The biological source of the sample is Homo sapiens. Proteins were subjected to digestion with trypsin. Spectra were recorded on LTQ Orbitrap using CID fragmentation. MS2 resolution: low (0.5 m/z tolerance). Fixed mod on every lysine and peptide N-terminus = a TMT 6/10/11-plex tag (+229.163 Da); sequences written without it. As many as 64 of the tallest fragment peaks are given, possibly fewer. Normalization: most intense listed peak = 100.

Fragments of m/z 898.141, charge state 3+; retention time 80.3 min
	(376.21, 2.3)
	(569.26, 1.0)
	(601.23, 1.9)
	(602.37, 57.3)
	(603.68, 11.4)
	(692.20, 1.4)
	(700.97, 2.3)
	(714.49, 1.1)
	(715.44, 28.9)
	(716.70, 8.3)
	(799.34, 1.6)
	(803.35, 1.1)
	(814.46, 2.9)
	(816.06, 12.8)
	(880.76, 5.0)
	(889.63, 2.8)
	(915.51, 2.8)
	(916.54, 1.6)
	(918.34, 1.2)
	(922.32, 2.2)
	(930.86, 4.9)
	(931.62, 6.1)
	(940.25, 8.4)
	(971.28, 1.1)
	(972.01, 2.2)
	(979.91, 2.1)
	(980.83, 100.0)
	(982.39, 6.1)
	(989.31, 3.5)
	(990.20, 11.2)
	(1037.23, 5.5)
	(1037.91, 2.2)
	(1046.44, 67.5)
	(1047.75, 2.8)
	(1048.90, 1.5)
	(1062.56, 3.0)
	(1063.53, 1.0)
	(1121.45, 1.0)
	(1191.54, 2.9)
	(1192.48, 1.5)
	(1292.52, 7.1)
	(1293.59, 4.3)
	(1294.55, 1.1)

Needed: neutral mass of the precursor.
The m/z less the proton mass (1.00728), all multiplied by 3, is 2691.401 Da.

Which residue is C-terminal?
K, that is, lysine.

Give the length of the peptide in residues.
It contains 20 residues.

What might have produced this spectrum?
IEEAMDGSETPQLFTVLPEK
Estimated probability: 0.99

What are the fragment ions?
376.21 y1, 602.37 y3, 700.97 y10^2, 715.44 y4, 803.35 b5, 814.46 y5, 816.06 y12^2 or b13^2, 889.63 b14^2, 915.51 y6, 916.54 y6+i, 930.86 b15-18^2, 940.25 b15^2, 980.83 b16-18^2, 1046.44 y17^2 or b17^2, 1191.54 b9, 1192.48 b9+i, 1292.52 b10, 1293.59 b10+i

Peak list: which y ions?
y1, y3, y4, y5, y6 and y10.